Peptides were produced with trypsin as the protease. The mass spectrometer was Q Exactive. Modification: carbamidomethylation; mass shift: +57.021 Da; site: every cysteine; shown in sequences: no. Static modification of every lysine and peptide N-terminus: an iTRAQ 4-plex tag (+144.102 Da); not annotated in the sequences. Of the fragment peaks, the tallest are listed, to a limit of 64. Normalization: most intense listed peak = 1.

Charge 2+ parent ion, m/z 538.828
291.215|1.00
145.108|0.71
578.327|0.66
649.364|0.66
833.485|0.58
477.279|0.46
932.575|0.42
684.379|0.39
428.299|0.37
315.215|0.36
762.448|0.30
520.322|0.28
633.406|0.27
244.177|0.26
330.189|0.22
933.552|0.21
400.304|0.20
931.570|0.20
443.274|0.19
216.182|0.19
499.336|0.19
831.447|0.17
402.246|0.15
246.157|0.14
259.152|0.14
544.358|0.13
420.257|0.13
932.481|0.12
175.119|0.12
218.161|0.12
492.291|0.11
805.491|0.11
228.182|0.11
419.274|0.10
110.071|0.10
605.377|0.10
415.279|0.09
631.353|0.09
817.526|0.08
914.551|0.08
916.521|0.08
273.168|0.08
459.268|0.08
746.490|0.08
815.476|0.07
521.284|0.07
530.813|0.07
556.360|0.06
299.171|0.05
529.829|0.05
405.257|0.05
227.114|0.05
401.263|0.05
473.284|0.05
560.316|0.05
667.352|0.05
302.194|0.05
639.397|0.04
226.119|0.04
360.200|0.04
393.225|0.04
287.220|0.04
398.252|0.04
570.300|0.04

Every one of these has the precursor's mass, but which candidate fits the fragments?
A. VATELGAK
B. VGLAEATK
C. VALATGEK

VALATGEK, choice C. How many b and y ions does each candidate match? 6 for A, 3 for B and 11 for C.

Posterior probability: 0.99
Annotation: tag ion (145.108), a1 (216.182), b1 (244.177), a2 (287.220), y1 (291.215), b2 (315.215), a3 (400.304), y2-H2O (402.246), y2 (420.257), b3 (428.299), y3-H2O (459.268), y3 (477.279), b4 (499.336), parent-H2O²⁺ (529.829), y4-H2O (560.316), y4 (578.327), y5-H2O (631.353), b6-H2O (639.397), y5 (649.364), y6 (762.448), y7-H2O (815.476), y7 (833.485)